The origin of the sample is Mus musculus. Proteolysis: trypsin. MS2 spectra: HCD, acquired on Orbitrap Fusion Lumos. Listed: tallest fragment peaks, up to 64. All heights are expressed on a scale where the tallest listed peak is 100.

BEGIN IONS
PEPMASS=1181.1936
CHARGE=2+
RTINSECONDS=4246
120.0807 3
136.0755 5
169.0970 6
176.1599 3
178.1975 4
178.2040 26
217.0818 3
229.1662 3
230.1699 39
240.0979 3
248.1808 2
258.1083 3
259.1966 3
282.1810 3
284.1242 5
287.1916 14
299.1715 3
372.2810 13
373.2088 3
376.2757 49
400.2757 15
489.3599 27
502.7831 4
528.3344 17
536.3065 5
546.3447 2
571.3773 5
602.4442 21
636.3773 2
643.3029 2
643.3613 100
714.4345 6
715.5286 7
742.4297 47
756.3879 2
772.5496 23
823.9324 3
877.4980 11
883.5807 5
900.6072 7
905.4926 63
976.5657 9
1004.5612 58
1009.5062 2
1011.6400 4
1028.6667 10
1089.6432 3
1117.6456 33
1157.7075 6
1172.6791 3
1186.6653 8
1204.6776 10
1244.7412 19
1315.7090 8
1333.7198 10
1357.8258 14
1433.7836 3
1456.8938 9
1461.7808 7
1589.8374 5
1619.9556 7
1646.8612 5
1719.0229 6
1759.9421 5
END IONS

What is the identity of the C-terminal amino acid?
Lysine, symbol K.

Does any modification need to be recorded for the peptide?
Yes. Modification(s): a TMT 6/10/11-plex tag on the N-terminus and a TMT 6/10/11-plex tag on K17.

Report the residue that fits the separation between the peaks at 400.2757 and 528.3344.
The match is glutamine (Q): gap 128.0587, residue mass 128.0586.

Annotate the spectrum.
643.3613 b4, 905.4926 b6, 1004.5612 b7, 376.2757 y1, 742.4297 b5, 230.1699 intact tag, 1117.6456 b8, 489.3599 y2, 772.5496 y5, 602.4442 y3, 1244.7412 y9, 528.3344 b3, 400.2757 b2, 1357.8258 y10, 287.1916 b1, 372.2810 a2, 877.4980 a6, 1204.6776 b9, 1333.7198 b10, 1028.6667 y7, 976.5657 a7, 1456.8938 y11, 1186.6653 b9-H2O, 1315.7090 b10-H2O, 900.6072 y6, 1619.9556 y12, 715.5286 y4, 1461.7808 b11, 714.4345 a5, 1719.0229 y13, 1157.7075 y8, 1759.9421 b14, 883.5807 y6-NH3, 1646.8612 b13, 1589.8374 b12, 136.0755 immonium Y, 1011.6400 y7-NH3, 1172.6791 p-NH3²⁺, 258.1083 int(EQ), 240.0979 int(EQ-H2O), 1089.6432 a8, 299.1715 int(QGL), 217.0818 int(SE), 259.1966 a1, 1433.7836 a11

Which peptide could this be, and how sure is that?
[TMT6plex]-GIQDVYVLSEQQGLLLK[TMT6plex] (firm, 99%)

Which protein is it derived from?
Major vault protein (Mvp, Q9EQK5), residues 319 to 335.

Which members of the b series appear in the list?
b1, b2, b3, b4, b5, b6, b7, b8, b9, b10, b11, b12, b13 and b14.

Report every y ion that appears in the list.
y1, y2, y3, y4, y5, y6, y7, y8, y9, y10, y11, y12 and y13.

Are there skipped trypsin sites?
There are none.